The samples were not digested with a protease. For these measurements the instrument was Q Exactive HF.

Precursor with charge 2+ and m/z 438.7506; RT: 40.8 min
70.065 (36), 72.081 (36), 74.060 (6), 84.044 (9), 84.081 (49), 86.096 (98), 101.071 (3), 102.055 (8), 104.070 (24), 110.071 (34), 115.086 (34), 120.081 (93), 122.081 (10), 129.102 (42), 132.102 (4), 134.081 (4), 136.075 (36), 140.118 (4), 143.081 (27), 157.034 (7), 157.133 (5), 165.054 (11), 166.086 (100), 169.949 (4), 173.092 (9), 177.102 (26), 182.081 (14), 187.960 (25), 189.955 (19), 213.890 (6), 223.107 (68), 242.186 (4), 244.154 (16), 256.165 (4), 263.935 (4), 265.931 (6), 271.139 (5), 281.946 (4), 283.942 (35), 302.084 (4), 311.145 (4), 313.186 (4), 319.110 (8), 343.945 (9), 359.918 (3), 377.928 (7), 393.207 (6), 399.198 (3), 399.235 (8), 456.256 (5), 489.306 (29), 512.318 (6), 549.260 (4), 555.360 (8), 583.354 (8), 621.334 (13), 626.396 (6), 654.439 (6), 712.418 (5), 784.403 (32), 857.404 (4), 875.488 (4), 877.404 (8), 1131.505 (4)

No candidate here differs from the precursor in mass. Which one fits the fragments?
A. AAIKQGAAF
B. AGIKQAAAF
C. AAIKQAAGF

AAIKQAAGF, option C. For the b and y ions, the match counts are 5 for A, 1 for B and 7 for C.

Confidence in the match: confident
Labelled peaks: 166.09 is y1, 86.10 is immonium L/I, 120.08 is immonium F, 223.11 is y2, 84.08 is immonium K-NH3, 115.09 is a2, 143.08 is b2, 621.33 is y6, 84.04 is immonium Q-NH3, 583.35 is b6, 399.24 is int. KQAA, 555.36 is a6, 512.32 is b5, 271.14 is int. QAA, 256.17 is b3, 101.07 is immonium Q